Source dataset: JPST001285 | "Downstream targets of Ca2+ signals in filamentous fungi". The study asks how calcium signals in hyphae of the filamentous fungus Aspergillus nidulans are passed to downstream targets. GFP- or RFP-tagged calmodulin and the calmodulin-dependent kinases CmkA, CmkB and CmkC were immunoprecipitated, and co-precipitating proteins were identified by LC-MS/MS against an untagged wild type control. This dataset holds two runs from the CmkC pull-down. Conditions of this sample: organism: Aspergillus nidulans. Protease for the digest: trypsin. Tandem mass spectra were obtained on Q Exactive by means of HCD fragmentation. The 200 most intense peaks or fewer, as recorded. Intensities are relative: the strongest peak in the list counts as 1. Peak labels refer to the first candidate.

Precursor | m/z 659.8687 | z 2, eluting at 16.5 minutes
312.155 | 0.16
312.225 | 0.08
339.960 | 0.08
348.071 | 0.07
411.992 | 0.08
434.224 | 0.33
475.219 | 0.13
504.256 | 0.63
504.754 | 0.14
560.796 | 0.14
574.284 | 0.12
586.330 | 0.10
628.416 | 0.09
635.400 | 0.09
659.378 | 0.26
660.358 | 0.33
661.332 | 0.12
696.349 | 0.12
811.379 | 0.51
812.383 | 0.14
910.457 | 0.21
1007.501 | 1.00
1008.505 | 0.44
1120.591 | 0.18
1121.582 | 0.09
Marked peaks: int(PVD) (312.155) | b3 (312.225) | y4 (434.224) | int(PVDY) (475.219) | y9^2 (504.256) | y9^2 M+1 (504.754) | y10^2 (560.796) | int(PVDYV) (574.284) | y6 (696.349) | y7 (811.379) | y7 M+1 (812.383) | y8 (910.457) | y9 (1007.501) | y9 M+1 (1008.505) | y10 (1120.591)
First choice: VVLPVDYVTADK
Reliability: confident
Could also be: nothing close
Molecular formula: C61H99N13O19
Theoretical neutral mass: 1317.7180 Da
Share of listed intensity explained: 77%
Bonds covered: 6 of 11
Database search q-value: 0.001